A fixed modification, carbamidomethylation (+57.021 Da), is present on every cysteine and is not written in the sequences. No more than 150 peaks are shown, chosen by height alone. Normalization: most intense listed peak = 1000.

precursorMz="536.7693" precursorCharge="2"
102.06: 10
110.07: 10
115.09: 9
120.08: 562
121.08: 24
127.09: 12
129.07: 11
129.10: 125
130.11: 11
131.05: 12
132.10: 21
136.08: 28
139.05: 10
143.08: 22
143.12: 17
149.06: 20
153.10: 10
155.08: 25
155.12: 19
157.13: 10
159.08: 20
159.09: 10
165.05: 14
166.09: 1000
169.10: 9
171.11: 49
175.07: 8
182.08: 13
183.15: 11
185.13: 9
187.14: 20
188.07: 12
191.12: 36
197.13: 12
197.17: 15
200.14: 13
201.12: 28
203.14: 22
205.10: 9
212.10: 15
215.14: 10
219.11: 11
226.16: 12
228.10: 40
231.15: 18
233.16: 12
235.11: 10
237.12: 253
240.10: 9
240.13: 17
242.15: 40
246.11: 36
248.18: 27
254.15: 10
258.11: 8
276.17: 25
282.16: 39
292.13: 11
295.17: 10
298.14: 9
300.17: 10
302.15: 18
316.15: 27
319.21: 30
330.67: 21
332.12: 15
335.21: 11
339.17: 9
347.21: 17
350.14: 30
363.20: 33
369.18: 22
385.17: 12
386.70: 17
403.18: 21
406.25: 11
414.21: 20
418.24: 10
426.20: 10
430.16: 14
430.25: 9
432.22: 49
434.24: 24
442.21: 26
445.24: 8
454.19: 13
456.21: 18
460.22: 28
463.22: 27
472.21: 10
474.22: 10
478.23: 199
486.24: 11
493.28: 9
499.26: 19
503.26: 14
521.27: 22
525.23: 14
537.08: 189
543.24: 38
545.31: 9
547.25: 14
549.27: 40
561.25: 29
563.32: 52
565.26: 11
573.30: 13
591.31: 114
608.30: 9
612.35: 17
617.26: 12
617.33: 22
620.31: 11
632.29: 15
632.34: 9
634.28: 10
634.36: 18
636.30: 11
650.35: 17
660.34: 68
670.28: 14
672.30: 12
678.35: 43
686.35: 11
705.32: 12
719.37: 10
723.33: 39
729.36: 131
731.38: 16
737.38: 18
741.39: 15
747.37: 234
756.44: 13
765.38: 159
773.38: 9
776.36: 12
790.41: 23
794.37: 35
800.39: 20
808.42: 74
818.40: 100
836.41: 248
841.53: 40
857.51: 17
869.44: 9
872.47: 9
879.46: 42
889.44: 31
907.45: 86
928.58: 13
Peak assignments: 115.09 -> internal AA-CO, 120.08 -> imm F, 121.08 -> imm F 13C, 143.08 -> internal AA, 159.08 -> internal SA, 166.09 -> y1, 175.07 -> internal SS, 201.12 -> internal IS, 219.11 -> y2-H2O, 228.10 -> internal SSA-H2O, 235.11 -> internal FS, 237.12 -> y2, 246.11 -> internal SSA, 248.18 -> a2, 276.17 -> b2, 298.14 -> internal SDI-H2O, 316.15 -> internal SDI, 330.67 -> b6-H2O++, 332.12 -> internal FSD-H2O, 335.21 -> a3, 350.14 -> internal FSD, 363.20 -> b3, 403.18 -> internal SDIS, 460.22 -> b4-H2O, 463.22 -> internal FSDI, 478.23 -> b4, 563.32 -> a5, 573.30 -> b5-H2O, 591.31 -> b5, 650.35 -> a6, 660.34 -> b6-H2O, 678.35 -> b6, 737.38 -> a7, 747.37 -> b7-H2O, 765.38 -> b7, 808.42 -> a8, 818.40 -> b8-H2O, 836.41 -> b8, 879.46 -> a9, 889.44 -> b9-H2O, 907.45 -> b9
Suggested sequence: KFSDISSAAF - 99%
Calculated mass: 1071.5237 Da; Share of listed intensity explained: 63%; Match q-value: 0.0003; Protein: L-serine deaminase (srdh-1, Q21080); Residues: 100-109; Species: Caenorhabditis elegans; Precursor neutral mass: 1071.524 Da; Residues the ladder does not order: K1-F2

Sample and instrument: The sample was taken from Caenorhabditis elegans. Sample conditions: strain: syp-4::ha(ie29); gfp::cosa-1(meIs8); genotype: HA-tagged SYP-4, GFP-tagged COSA-1; material: meiotic nuclei from germline; time: young adult (48 hours after L1); medium: peptone-enriched nematode growth medium with E. coli OP50; treatment: bait: anti-HA antibody (SYP-4::HA); extract: anti-HA immunoprecipitation, in-gel digestion. Cleavage enzyme: chymotrypsin.